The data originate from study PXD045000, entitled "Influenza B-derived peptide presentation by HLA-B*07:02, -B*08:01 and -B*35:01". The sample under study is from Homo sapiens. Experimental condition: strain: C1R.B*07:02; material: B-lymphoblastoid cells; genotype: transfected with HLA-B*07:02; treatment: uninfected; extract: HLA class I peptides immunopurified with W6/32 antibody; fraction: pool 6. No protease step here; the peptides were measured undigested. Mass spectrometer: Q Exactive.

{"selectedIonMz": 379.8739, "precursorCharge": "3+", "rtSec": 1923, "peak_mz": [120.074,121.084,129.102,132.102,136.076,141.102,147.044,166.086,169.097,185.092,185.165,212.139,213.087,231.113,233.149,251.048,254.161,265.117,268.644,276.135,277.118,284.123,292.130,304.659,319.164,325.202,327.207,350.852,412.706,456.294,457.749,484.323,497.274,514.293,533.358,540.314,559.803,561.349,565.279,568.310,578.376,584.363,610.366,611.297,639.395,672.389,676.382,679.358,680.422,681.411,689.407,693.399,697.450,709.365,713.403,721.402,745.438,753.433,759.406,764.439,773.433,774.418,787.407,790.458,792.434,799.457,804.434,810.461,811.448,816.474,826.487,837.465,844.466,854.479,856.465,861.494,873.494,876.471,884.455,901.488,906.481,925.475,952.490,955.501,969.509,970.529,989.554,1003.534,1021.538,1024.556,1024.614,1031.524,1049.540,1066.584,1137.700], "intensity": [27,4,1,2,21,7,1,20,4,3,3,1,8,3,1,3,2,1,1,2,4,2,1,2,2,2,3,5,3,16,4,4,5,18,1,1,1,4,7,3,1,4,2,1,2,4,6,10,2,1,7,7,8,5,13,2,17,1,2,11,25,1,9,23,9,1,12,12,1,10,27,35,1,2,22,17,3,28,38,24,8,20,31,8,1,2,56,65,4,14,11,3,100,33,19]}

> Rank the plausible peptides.
APDKRIYQF, firm

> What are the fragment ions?
| m/z | ion |
|---|---|
| 166.086 | y1 +F |
| 854.479 | y6 |
| 969.509 | y7 +D |
| 1066.584 | y8 +P |
| 169.097 | b2 +AP |
| 284.123 | b3 +D |
| 568.310 | b5 +KR |
| 681.411 | b6 +I |
| 844.466 | b7 +Y |
| 276.135 | y2-H2O |
| 277.118 | y2-NH3 |
| 709.365 | y5-NH3 |
| 837.465 | y6-NH3 |
| 952.490 | y7-NH3 |
| 1049.540 | y8-NH3 |
| 955.501 | b8-NH3 |
| 141.102 | a2 |
| 816.474 | a7 |
| 561.349 | KRIY internal |
| 610.366 | PDKRI internal |
| 773.433 | PDKRIY internal |
| 136.076 | immonium Y |

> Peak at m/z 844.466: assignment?
mz=844.466; ion=b7; description=the first 7 residues (APDKRIY), charge 1+